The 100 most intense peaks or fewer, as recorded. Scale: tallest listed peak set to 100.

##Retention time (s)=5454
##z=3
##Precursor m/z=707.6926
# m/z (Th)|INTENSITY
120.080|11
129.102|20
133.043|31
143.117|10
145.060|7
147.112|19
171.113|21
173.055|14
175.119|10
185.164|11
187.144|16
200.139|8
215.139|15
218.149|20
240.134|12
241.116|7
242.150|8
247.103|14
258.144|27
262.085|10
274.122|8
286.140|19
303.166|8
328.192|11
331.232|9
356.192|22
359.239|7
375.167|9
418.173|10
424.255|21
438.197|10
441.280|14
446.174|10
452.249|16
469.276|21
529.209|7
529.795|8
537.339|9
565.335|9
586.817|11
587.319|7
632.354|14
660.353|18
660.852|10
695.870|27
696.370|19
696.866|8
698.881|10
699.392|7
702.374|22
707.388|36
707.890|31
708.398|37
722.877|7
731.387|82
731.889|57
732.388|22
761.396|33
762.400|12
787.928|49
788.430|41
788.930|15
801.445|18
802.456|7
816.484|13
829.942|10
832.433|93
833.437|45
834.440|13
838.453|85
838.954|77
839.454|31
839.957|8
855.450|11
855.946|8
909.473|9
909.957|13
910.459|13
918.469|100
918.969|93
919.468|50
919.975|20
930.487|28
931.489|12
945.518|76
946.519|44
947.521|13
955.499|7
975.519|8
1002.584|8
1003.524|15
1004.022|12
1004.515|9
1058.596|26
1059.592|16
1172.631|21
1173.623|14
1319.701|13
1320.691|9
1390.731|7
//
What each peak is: Imm-F 120.080, y(1)-H2O 129.102, Imm-C(cam) 133.043, internal GL-CO 143.117, a(2) 145.060, y(1) 147.112, internal GL 171.113, b(2) 173.055, internal TI-CO 187.144, y(2)-H2O 200.139, internal TI 215.139, y(2) 218.149, internal QL 242.150, a(3) 258.144, internal C[+57.0215]T 262.085, internal LC[+57.0215] 274.122, b(3) 286.140, y(3) 331.232, internal LC[+57.0215]T 375.167, a(4) 418.173, y(4)-H2O 441.280, b(4) 446.174, b(5)-H2O 529.209, y(9)++ 529.795, y(10)++ 586.817, y(10)++ iso1 587.319, y(11)++ 660.353, y(11)++ iso1 660.852, y(12)++ 695.870, y(12)++ iso1 696.370, y(12)++ iso2 696.866, y(6) 702.374, y(13)-NH3++ 722.877, y(13)++ 731.387, y(13)++ iso1 731.889, y(13)++ iso2 732.388, y(14)++ 787.928, y(14)++ iso1 788.430, y(14)++ iso2 788.930, y(7) 801.445, y(7) iso1 802.456, y(15)-NH3++ 829.942, y(15)++ 838.453, y(15)++ iso1 838.954, y(15)++ iso2 839.454, y(15)++ iso3 839.957, y(16)-NH3++ 909.957, y(16)-NH3++ iso1 910.459, y(16)++ 918.469, y(16)++ iso1 918.969, y(16)++ iso2 919.468, y(16)++ iso3 919.975, y(8) 930.487, y(8) iso1 931.489, y(18)++ 1003.524, y(18)++ iso1 1004.022, y(10) 1172.631, y(11) 1319.701, y(12) 1390.731
Ranked matches:
1) N[+0.9840]GLC[+57.0215]TIAAFNKEVNEQLAK 0.98
Calculated monoisotopic mass: 2120.0572 Da
Precursor mass error: -0.6 ppm
Matched intensity: 63%
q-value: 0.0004
Organism: Bacteroides intestinalis
Measured neutral mass: 2120.056 Da

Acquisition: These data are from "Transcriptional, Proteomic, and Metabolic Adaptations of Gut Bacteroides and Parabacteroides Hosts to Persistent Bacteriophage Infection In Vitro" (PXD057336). The protease here was trypsin. Instrument and fragmentation method: Orbitrap Exploris 480, HCD.